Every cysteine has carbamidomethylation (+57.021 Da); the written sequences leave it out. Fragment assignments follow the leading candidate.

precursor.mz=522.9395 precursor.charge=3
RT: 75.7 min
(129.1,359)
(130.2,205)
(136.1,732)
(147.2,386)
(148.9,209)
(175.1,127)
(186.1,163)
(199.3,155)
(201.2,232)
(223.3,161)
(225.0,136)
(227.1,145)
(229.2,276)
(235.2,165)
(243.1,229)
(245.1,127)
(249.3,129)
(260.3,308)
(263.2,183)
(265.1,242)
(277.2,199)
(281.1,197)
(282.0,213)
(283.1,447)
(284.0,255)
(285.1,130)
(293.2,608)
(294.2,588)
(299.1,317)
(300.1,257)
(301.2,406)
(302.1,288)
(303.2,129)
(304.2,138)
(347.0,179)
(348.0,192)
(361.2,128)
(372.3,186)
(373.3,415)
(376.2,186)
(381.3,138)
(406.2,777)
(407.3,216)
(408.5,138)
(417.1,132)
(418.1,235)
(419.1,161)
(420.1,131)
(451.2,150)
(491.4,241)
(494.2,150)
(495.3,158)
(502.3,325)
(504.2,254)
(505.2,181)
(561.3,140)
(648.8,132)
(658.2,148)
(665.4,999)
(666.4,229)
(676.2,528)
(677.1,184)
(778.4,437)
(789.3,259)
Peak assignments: 665.4 y(5); 136.1 Imm-Y; 676.2 b(6); 283.1 b(3)-H2O; 778.4 y(6); 373.3 y(3); 301.2 b(3); 147.2 y(1); 129.1 y(1)-H2O; 502.3 y(4); 260.3 y(2); 789.3 b(7); 504.2 y(8)++ or y(12)+++; 666.4 y(5) isotope; 281.1 b(5)++; 677.1 b(6) isotope; 186.1 b(2); 561.3 b(5)
Plausible peptides:
* GKDEMDLLYELLK (confidence 99%)
Mods: none | Elemental formula: C70H115N15O23S | Calculated mass: 1565.8011 Da | Share of listed intensity explained: 41% | Bond coverage: 10 of 12 | Protein match: Unconventional myosin-XVB (MYO15B, Q96JP2) | Position in protein: 2682-2694 | Observed mass: 1565.797 Da | Order not fixed by the main ion series: G1-K2, E4-M5

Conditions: Organism: Homo sapiens. Experimental condition: run type: fraction series; strain: HCCLM3; material: cultured cells; health: hepatocellular carcinoma; medium: DMEM with 10% fetal bovine serum; extract: whole-cell lysate tryptic peptides, high-pH reversed-phase fractionated; fraction: 5. The proteins had been digested by trypsin. Spectra were recorded on Q Exactive HF using HCD fragmentation. Fragment tolerance: 0.5 m/z.